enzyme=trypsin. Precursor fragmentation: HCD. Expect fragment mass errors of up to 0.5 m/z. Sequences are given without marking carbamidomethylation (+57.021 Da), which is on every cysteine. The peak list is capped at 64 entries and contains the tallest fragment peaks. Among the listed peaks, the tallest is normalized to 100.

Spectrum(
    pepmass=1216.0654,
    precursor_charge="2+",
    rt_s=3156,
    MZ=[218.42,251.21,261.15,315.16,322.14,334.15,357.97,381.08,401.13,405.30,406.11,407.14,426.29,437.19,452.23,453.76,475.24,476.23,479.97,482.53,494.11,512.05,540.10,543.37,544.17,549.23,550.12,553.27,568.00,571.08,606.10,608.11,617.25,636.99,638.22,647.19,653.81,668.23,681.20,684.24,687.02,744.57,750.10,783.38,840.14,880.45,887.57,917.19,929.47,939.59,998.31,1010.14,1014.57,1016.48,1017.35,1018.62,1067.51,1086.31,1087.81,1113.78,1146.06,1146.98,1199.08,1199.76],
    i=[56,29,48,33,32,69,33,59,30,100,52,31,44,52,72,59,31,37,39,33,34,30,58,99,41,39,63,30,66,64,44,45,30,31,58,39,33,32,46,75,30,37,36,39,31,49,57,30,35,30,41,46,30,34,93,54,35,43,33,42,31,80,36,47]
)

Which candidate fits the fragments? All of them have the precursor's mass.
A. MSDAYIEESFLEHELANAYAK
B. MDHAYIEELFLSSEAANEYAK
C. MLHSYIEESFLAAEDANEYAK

Candidate A: MSDAYIEESFLEHELANAYAK.

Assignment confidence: very strong
Labelled peaks: y(3) at 381.08; y(4) at 452.23; y(9) at 1016.48; b(3) at 334.15; b(4) at 405.30; b(5) at 568.00; b(6) at 681.20